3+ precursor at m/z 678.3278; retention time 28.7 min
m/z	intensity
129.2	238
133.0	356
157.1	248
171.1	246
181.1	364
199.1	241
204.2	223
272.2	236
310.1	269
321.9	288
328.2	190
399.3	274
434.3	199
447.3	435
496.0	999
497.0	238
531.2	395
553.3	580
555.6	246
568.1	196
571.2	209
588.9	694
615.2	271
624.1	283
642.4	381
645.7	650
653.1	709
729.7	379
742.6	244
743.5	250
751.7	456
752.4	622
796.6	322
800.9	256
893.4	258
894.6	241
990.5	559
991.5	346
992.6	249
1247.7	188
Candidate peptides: {"HSNPRAEAELAAGPTPTEAN": "very likely, 90%"}
PTMs: none
Calculated mass: 2031.9610 Da
Cleavages seen: 8 of 19
From protein: Raftlin (Rftn1, Q6A0D4)
Location: 535-554
Taxon: Mus musculus
Observed mass: 2031.962 Da
Order not shown by the fragments: H1-L10, P14-T15, T17-E18
Matched peaks: [(133.0, "y1"), (204.2, "y2"), (434.3, "y4"), (531.2, "y5"), (729.7, "y7"), (553.3, "b10 2+"), (588.9, "b11 2+"), (1247.7, "b12"), (653.1, "b13 2+"), (751.7, "b15 2+"), (615.2, "y6-NH3 or b12-H2O 2+")]

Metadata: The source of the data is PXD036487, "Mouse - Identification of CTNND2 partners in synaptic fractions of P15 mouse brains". Sample: Mus musculus. Proteolysis: trypsin. Which instrument and fragmentation? Orbitrap Fusion and HCD. The fragment scans are low resolution (about ±0.5 m/z).